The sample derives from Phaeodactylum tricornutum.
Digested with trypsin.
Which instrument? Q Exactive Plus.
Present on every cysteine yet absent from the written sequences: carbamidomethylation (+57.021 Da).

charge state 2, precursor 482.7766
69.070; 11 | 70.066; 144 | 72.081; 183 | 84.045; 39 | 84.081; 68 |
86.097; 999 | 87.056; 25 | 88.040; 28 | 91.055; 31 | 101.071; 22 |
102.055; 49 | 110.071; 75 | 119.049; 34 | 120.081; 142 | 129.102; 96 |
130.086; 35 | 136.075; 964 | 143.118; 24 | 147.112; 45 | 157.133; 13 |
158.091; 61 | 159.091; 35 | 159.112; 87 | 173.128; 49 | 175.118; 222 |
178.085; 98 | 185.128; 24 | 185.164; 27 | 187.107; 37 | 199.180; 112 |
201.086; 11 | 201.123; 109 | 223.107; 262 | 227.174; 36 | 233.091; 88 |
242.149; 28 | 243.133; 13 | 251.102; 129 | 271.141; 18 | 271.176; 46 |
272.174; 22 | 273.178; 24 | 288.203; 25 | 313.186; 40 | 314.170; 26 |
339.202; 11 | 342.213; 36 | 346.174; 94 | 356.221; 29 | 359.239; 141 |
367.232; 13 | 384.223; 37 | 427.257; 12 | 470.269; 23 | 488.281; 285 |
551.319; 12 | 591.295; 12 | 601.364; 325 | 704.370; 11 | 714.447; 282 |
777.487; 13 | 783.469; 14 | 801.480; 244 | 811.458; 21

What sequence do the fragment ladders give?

Precursor m/z = 482.7766, charge = 2+, neutral mass = 963.539 Da.

y series | from C-terminus | start H2O + H+ (19.018):
y1 175.118: +156.100 = R
y2 288.203: +113.085 = L/I
y3 359.239: +71.036 = A
y4 488.281: +129.042 = E
y5 601.364: +113.083 = L/I
y6 714.447: +113.083 = L/I
y7 801.480: +87.033 = S
From the last y ion to the intact peptide (MH+): 163.07 = Y

So the match is YSLIEALR, and its mass works out to 963.539 Da. Telling L from I takes more than these masses.

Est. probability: 0.99
Marked peaks:
84.045	imm E-18
86.097	imm L/I
102.055	imm E
136.075	imm Y
157.133	int. AL-28
158.091	y_1-17
173.128	int. SL-28
175.118	y_1
185.128	int. AL
199.180	int. LI-28
201.086	int. EA
201.123	int. SL
223.107	a_2
227.174	int. LI
233.091	b_2-18
243.133	int. IE
251.102	b_2
271.176	y_2-17
288.203	y_2
314.170	int. IEA
342.213	y_3-17
346.174	b_3-18
359.239	y_3
427.257	int. LIEA
470.269	y_4-18
488.281	y_4
601.364	y_5
714.447	y_6
783.469	y_7-18
801.480	y_7